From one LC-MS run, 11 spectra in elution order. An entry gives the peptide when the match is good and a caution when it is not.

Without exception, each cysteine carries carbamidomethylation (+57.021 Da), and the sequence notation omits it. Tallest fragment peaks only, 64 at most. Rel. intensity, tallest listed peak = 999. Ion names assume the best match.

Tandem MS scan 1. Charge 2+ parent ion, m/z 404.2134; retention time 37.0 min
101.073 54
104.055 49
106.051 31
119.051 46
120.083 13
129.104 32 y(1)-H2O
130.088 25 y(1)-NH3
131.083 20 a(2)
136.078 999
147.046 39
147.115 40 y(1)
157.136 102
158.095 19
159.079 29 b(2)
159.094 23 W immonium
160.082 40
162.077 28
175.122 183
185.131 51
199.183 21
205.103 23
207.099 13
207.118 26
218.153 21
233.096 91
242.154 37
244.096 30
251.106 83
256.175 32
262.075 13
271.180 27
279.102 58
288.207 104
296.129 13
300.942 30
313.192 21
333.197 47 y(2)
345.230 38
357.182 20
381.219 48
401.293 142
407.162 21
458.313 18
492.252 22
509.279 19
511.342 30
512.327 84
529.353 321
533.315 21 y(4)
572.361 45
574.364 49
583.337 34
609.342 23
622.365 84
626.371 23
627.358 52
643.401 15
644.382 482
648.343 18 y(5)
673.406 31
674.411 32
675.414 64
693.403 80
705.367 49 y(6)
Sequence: TGDSIWK isolated at M+1
Estimated probability: 0.75
Runners-up: nothing close

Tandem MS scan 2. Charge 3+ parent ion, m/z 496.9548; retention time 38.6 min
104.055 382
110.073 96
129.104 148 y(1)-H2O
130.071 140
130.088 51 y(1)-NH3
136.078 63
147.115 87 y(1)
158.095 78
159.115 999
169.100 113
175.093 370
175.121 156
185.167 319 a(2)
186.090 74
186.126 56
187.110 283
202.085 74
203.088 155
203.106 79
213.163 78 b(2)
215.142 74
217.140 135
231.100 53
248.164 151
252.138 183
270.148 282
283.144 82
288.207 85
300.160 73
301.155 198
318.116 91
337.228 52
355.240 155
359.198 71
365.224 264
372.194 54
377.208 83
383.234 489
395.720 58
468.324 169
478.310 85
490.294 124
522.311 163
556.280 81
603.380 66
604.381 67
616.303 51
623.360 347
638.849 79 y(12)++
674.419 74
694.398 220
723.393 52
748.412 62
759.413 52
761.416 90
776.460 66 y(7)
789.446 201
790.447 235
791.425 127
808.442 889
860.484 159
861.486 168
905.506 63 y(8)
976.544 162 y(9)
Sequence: LVNSVAEATELSKK
Estimated probability: 0.90
Runners-up: nothing close
Modifications: none
Matched intensity: 10%

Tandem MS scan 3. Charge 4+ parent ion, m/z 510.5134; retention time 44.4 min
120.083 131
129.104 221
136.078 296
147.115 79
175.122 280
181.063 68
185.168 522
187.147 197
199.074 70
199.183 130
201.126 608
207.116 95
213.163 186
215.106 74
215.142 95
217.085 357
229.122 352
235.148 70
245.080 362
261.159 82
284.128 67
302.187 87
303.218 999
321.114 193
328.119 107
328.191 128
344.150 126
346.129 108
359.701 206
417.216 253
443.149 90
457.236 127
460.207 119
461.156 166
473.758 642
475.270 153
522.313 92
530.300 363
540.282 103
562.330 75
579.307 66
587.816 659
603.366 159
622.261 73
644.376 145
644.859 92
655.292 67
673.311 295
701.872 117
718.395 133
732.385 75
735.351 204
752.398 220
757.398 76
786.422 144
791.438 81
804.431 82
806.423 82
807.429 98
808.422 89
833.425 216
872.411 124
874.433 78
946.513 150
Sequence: unidentified

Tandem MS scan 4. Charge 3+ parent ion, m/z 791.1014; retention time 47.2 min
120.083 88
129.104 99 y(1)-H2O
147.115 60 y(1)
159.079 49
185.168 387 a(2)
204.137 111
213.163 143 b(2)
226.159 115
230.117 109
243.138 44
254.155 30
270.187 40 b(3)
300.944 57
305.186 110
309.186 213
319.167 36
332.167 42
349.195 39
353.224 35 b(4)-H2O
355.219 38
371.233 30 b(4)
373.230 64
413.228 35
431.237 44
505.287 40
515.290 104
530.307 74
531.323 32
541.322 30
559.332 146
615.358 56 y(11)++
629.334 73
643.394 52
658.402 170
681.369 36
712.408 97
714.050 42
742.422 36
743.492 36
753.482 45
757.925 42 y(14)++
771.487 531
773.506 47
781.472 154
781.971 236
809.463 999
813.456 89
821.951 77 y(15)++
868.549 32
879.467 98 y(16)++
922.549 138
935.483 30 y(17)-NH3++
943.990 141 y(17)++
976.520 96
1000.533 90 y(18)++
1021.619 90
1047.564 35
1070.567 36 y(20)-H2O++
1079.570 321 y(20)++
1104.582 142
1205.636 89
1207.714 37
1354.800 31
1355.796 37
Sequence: LVGTLEDQGVEIRGDETVQAIK isolated at M+1
Estimated probability: 0.90
Runners-up: nothing close
Modifications: none
Matched intensity: 25%

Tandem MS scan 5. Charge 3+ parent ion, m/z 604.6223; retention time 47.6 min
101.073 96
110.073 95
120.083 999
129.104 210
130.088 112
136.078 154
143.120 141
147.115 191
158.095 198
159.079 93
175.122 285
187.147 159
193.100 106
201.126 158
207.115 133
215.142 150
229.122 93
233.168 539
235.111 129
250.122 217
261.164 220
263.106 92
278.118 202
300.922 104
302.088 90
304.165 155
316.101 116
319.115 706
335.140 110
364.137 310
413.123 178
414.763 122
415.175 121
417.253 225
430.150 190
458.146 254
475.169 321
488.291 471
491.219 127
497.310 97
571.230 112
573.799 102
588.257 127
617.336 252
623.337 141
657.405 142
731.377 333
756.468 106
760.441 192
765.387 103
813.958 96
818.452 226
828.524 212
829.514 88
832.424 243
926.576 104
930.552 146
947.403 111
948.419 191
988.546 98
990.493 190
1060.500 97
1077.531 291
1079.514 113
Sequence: unknown

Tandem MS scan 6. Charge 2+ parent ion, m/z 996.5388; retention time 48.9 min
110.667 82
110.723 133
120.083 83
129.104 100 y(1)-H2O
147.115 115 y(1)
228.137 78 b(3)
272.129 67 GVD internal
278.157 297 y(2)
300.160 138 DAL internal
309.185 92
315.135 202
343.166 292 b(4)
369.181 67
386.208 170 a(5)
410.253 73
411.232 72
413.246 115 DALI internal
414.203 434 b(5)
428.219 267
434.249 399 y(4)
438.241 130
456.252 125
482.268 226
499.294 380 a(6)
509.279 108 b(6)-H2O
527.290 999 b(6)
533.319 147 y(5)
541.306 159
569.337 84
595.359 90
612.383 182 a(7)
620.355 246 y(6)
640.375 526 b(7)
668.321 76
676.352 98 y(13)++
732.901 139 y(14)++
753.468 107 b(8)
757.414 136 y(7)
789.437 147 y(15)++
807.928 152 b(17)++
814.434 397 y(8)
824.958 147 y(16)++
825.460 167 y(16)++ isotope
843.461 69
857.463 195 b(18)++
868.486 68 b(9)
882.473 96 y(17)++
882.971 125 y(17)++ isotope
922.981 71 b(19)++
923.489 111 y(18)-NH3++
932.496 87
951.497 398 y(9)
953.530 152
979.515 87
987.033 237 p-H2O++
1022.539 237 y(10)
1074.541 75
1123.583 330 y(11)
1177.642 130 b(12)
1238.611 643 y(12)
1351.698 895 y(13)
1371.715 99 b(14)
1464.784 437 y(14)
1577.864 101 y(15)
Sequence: AGVDALIIDTAHGHSVGVMK isolated at M+1
Estimated probability: 0.99
Runners-up: nothing close
Modifications: none
Matched intensity: 81%

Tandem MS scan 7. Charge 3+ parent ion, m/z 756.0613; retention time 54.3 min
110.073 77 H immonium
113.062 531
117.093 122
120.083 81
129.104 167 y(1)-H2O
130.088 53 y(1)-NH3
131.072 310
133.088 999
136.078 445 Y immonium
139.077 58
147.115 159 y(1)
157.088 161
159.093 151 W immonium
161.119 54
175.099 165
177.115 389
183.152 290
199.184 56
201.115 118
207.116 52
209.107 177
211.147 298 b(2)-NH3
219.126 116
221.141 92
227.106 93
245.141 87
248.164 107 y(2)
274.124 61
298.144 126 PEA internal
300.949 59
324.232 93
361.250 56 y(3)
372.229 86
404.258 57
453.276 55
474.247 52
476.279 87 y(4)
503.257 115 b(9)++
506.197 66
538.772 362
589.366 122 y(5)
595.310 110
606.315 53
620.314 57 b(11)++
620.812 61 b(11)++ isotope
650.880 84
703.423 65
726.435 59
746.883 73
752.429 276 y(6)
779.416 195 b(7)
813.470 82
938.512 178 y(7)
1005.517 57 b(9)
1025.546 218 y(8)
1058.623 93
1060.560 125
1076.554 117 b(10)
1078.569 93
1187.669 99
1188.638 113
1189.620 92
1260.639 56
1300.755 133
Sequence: VKEHGLDPEAYSWYLDITK isolated at M+2
Estimated probability: 0.99
Runners-up: nothing close
Modifications: none
Matched intensity: 34%

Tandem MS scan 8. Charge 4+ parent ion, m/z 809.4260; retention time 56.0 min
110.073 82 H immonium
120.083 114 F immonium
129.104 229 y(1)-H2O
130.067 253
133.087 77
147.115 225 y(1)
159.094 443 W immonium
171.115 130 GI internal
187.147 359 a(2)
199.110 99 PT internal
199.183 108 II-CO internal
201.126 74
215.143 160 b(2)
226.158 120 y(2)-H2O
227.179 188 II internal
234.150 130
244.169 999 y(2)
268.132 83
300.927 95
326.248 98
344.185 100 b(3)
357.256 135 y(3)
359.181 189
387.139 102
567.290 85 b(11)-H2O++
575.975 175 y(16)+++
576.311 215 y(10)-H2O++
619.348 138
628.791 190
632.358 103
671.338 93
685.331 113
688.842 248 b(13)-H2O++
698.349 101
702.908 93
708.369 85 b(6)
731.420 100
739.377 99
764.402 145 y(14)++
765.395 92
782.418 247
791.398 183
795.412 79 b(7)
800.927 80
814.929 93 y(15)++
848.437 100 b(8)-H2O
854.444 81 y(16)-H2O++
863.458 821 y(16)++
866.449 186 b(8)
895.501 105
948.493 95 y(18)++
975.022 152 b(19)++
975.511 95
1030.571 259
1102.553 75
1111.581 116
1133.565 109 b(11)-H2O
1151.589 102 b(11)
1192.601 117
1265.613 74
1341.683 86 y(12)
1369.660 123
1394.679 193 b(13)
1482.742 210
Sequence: TIENLHSAPTSWGIPTSVGDDHTFQAIIPK isolated at M+2
Estimated probability: 0.99
Runners-up: nothing close
Modifications: none
Matched intensity: 63%

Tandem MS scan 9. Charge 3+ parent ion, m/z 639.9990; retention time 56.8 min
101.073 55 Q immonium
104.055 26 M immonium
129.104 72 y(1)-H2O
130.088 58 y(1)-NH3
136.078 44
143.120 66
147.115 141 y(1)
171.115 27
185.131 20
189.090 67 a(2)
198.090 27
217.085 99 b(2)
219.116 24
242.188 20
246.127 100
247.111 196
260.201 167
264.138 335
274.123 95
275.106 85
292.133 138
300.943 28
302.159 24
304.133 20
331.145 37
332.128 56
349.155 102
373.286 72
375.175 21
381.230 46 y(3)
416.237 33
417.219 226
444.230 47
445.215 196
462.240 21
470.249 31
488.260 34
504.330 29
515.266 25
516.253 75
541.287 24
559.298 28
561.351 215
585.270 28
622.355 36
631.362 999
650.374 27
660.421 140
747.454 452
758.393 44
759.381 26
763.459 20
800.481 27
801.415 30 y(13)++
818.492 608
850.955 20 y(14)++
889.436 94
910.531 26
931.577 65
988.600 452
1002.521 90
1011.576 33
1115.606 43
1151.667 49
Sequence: SEVGMVFQHFNLFPHK isolated at M+1
Estimated probability: 0.40
Runners-up: nothing close

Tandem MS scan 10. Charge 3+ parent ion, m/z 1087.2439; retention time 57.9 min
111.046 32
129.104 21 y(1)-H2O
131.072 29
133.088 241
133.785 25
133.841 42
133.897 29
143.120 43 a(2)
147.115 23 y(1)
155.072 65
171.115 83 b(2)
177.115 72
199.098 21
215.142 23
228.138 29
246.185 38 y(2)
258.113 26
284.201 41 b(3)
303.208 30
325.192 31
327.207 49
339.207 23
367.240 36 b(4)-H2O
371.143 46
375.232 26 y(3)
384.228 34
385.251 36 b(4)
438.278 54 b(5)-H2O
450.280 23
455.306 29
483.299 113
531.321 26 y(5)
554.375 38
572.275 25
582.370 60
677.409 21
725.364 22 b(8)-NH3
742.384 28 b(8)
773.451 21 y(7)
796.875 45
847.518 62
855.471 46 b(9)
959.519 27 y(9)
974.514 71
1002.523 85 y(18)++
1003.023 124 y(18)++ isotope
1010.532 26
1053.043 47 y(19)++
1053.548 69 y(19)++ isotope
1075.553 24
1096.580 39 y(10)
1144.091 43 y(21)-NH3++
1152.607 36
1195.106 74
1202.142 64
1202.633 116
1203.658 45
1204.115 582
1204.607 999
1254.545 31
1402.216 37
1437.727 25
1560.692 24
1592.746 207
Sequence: AVLTAGDNIVQATPTFSQYALHADIEGVEVK isolated at M+2
Estimated probability: 0.45
Runners-up: AVLTAGDNIVQ(+0.98)ATPTFSQYALHADIEGVEVK isolated at M+1 (0.30); AVLTAGDNIVQATPTFSQ(+0.98)YALHADIEGVEVK isolated at M+1 (0.10)

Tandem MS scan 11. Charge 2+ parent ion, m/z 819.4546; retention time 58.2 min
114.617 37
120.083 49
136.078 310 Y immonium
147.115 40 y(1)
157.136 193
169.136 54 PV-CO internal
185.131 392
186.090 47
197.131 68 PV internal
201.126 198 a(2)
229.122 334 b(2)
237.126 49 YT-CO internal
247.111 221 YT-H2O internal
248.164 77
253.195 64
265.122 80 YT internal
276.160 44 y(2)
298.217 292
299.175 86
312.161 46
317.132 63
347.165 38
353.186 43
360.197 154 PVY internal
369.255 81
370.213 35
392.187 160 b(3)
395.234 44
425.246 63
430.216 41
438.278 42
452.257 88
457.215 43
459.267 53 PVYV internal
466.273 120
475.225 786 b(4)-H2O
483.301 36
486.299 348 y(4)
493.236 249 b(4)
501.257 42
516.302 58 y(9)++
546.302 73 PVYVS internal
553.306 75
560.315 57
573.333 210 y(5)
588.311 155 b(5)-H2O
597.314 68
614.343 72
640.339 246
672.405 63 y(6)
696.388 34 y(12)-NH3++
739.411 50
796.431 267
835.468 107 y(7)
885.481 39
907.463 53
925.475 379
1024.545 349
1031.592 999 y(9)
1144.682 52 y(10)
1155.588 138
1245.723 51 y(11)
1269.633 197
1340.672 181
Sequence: DLYTIPVYVSPIEK isolated at M+1
Estimated probability: 0.99
Runners-up: nothing close
Modifications: none
Matched intensity: 54%

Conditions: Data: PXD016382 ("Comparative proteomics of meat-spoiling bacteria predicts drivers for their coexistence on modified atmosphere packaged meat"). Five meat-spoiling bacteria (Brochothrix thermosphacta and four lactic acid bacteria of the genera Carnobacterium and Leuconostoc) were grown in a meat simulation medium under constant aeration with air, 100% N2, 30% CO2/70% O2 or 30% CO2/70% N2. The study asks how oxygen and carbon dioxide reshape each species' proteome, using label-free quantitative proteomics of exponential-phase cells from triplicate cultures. Sample details: material: bacterial cells; medium: meat simulation medium; time: exponential growth phase. Protein digestion was performed with trypsin. The mass spectrometer used was Q Exactive HF-X, with HCD as the fragmentation method.